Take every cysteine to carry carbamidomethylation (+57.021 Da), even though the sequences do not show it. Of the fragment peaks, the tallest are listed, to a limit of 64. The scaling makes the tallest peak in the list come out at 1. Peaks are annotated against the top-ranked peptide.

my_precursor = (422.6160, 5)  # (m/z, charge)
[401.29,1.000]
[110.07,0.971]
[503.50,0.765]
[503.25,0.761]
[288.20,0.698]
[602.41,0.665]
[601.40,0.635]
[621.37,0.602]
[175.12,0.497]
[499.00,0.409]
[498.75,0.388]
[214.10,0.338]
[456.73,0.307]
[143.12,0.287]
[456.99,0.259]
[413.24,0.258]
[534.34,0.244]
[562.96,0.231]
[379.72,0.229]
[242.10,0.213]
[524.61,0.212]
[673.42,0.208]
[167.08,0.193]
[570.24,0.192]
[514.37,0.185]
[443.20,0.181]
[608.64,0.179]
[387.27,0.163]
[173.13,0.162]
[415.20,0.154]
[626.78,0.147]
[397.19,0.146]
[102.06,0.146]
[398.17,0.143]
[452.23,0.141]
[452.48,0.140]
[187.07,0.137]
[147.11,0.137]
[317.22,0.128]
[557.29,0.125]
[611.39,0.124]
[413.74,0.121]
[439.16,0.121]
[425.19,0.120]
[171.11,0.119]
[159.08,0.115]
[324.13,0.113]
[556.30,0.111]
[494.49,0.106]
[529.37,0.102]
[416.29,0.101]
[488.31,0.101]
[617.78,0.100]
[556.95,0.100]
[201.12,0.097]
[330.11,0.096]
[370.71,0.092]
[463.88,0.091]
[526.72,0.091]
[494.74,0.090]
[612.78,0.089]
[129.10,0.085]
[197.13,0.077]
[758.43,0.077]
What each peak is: 175.12 (y1), 288.20 (y2), 387.27 (y3), 534.34 (y4), 621.37 (y5), 758.43 (y6), 379.72 (y6^2), 524.61 (y14^3), 562.96 (y15^3), 608.64 (y16^3), 370.71 (y6-18^2), 129.10 (a2), 324.13 (GEH internal), 439.16 (GEHN[Deamidated] internal), 102.06 (immonium E), 110.07 (immonium H)
Suggested sequence: VGEHN[Deamidated]GGRDLDSLHSFVLR
Posterior probability: 80%
Observed mass: 2108.044 Da

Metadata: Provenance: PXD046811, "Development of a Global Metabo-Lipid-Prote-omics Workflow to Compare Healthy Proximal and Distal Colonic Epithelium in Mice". Taxonomy: Mus musculus. MTBE/MeOH/NH4Cl extraction; protein pellet lysed in urea, reduced, alkylated, trypsin digested, C18 desalted; nanoLC Q Exactive HF-X, DDA, positive mode. Experimental condition: genotype: wild type; health: healthy. Peptides were produced with trypsin as the protease. MS/MS on Q Exactive HF-X, fragmentation by HCD.